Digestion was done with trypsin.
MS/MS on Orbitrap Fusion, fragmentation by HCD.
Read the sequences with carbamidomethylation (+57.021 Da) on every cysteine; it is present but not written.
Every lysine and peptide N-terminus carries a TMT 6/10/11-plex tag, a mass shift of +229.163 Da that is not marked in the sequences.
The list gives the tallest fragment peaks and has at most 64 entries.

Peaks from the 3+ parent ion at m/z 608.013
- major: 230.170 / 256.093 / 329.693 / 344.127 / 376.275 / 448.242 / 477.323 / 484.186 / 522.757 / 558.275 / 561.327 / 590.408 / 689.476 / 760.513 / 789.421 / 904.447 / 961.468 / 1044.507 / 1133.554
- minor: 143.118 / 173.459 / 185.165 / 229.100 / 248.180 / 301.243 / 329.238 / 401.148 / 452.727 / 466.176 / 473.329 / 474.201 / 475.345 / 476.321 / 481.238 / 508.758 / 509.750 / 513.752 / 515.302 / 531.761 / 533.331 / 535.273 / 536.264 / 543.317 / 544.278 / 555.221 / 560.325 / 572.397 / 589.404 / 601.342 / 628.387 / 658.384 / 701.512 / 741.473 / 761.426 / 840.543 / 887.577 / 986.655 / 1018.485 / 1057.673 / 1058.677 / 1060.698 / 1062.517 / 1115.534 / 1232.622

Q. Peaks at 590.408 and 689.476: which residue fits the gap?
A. The peaks are 99.068 apart, matching valine (V) with residue mass 99.068.

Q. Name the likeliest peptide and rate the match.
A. MSIPMDGTAVITK, very strong, 99%

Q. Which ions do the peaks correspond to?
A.
376.275	y(1)
477.323	y(2)
590.408	y(3)
689.476	y(4)
760.513	y(5)
448.242	b(2)
561.327	b(3)
658.384	b(4)
789.421	b(5)
904.447	b(6)
961.468	b(7)
1062.517	b(8)
1133.554	b(9)
1232.622	b(10)
572.397	y(3)-H2O
543.317	b(3)-H2O
1044.507	b(8)-H2O
1115.534	b(9)-H2O
533.331	a(3)
761.426	a(5)
229.100	PM internal
344.127	PMD internal
401.148	PMDG internal
230.170	cleaved tag

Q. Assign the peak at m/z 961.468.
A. The peak at m/z 961.468 is assigned to b(7), which represents the first 7 residues (MSIPMDG), charge 1+.